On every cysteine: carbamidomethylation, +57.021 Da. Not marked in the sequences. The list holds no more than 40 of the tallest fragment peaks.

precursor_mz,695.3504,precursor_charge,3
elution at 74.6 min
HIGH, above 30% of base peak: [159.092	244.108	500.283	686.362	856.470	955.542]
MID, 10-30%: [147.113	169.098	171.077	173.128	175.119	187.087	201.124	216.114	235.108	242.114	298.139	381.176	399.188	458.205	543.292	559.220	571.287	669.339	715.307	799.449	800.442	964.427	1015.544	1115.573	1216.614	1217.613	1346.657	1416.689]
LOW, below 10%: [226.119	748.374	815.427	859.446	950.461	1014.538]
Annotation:
- y1, 175.119
- y4, 500.283
- y5, 686.362
- y6, 799.449
- y7, 856.470
- y8, 955.542
- y9, 1115.573
- y10, 1216.614
- y12, 1416.689
- b2, 244.108
- b4, 458.205
- b5, 571.287
- y5-NH3, 669.339
- y13-H2O(2+), 748.374
- a2, 216.114
- a5, 543.292
- int(PA), 169.098
- int(PAE), 298.139
- int(PAET), 399.188
- int(PAETC), 559.220
- Imm-W, 159.092
- y10 iso1, 1217.613
Candidates, best first:
1. GWVDIPAETCVGIWPVER	0.99
Theoretical neutral mass: 2083.0197 Da | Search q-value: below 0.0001

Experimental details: Protease: trypsin. Fragmentation: HCD.